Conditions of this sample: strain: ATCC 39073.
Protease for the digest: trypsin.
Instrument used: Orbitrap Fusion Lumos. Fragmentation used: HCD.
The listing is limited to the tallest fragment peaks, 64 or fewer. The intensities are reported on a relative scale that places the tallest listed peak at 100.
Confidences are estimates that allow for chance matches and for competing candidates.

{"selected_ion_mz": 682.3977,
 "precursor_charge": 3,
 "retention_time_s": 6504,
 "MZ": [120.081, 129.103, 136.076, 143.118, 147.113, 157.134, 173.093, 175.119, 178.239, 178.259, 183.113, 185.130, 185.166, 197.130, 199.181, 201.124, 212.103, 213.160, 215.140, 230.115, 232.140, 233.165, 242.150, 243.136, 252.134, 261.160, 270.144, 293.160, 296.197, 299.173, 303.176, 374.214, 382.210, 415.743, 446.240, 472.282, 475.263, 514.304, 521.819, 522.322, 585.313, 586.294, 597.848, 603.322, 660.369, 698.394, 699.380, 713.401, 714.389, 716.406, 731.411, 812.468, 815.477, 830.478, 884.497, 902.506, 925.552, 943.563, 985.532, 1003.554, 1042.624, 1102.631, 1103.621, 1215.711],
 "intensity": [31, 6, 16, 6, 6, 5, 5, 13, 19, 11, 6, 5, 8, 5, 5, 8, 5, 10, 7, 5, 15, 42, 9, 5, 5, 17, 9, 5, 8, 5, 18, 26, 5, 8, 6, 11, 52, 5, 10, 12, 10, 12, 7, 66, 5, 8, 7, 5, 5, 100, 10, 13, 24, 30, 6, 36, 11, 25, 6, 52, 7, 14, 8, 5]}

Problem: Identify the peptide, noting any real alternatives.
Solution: FIGQTIAVLVTSVLQTAAGR (0.99)

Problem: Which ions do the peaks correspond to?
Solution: y1 at 175.119 | y2 at 232.140 | y3 at 303.176 | y4 at 374.214 | y5 at 475.263 | y6 at 603.322 | y7 at 716.406 | y8 at 815.477 | y9 at 902.506 | y10 at 1003.554 | y11 at 1102.631 | y12 at 1215.711 | b2 at 261.160 | b4 at 446.240 | b6 at 660.369 | b7 at 731.411 | b8 at 830.478 | b9 at 943.563 | b10 at 1042.624 | y6-H2O at 585.313 | y6-NH3 at 586.294 | y6-H2O++ at 293.160 | y7-H2O at 698.394 | y7-NH3 at 699.380 | y9-H2O at 884.497 | b7-H2O at 713.401 | b7-NH3 at 714.389 | b8-H2O at 812.468 | b9-H2O at 925.552 | a2 at 233.165 | internal IA-CO at 157.134 | internal TA at 173.093 | internal VT-H2O at 183.113 | internal IA at 185.130 | internal VL-CO at 185.166 | internal TI-H2O at 197.130 | internal VT at 201.124 | internal QT-H2O at 212.103 | internal VL at 213.160 | internal TI at 215.140 | internal QT at 230.115 | internal LQ at 242.150 | internal IGQ at 299.173 | imm F at 120.081